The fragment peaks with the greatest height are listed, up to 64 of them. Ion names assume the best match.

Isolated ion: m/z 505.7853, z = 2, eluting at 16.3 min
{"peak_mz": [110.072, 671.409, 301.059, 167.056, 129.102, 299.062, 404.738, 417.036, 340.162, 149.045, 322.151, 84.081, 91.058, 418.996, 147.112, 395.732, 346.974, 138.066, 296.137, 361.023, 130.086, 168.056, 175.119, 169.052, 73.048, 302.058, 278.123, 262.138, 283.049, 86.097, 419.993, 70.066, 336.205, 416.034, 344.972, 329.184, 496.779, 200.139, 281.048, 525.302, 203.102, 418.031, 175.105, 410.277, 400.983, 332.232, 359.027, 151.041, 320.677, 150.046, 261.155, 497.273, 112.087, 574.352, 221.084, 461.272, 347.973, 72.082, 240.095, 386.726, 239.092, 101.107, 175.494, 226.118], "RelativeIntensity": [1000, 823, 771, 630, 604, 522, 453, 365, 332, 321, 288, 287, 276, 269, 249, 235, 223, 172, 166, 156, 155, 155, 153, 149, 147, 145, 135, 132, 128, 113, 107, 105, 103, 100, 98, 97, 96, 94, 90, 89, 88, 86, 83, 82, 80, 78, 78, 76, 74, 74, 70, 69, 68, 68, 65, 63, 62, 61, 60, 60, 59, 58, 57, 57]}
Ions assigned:
y1 +K	147.112
y2 +D	262.138
y4 +AK	461.272
y5 +L	574.352
y6 +P	671.409
y6++	336.205
y7++ +H	404.738
b2 +TT	203.102
b3 +H	340.162
y1-H2O	129.102
y1-NH3	130.086
y7-H2O++	395.732
b3-H2O	322.151
a2	175.105
parent-H2O++	496.779
parent-NH3++	497.273
int PLAK	410.277
int PLAKD	525.302
P immonium	70.066
K-NH3 immonium	84.081
L/I immonium	86.097
K immonium	101.107
H immonium	110.072
Best candidate: TTHPLAKDK
Assignment confidence: confident
Modified residues: none | Precursor mass error: +0.4 ppm | Matched intensity: 46% | Cleavages seen: 6 of 8 | Protein: Parkinson disease protein 7 (PARK7, Q99497) | Residues: 124-132 | Taxon: Homo sapiens | Observed mass: 1009.556 Da | Peptide ends: one end was not made by the enzyme | Order not fixed by the main ion series: A6-K7

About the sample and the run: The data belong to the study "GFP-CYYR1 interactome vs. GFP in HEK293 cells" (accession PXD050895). Material from Homo sapiens was analysed. Sample details: strain: HEK293; material: cell lysate; extract: GFP-Trap affinity pull-down. Proteins were digested with trypsin. Fragmentation was carried out by HCD, with Q Exactive HF-X as the instrument.